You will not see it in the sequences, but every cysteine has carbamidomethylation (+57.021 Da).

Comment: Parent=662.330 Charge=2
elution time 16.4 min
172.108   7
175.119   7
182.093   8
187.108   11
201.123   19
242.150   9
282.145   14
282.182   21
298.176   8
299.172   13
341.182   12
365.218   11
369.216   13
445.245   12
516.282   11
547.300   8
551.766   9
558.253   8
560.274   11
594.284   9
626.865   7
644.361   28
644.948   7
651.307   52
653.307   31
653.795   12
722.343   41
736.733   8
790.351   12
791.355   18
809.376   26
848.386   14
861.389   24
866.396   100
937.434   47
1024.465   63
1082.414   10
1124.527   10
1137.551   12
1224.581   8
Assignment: VSLSAGSAGTSGSSR, probability 0.99
Calculated monoisotopic mass: 1322.6426 Da | Bond coverage: 10 of 14 | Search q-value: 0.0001 | Taxon: Toxoplasma gondii | Measured neutral mass: 1322.645 Da | Residues whose order the peaks leave open: T10-S14
Fragment annotation:
175.119,y(1)
594.284,y(6)
651.307,y(7)
722.343,y(8)
809.376,y(9)
866.396,y(10)
937.434,y(11)
1024.465,y(12)
1137.551,y(13)
1224.581,y(14)
187.108,b(2)
848.386,y(10)-H2O
560.274,y(13)-H2O++
282.182,b(3)-H2O
369.216,b(4)-H2O
201.123,internal SL

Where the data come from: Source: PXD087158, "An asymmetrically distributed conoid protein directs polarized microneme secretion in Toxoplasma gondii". Organism of origin: Toxoplasma gondii ME49. Sample details: extract: streptavidin enrichment of biotinylated proteins, in-gel tryptic digest. Proteolysis was carried out with trypsin.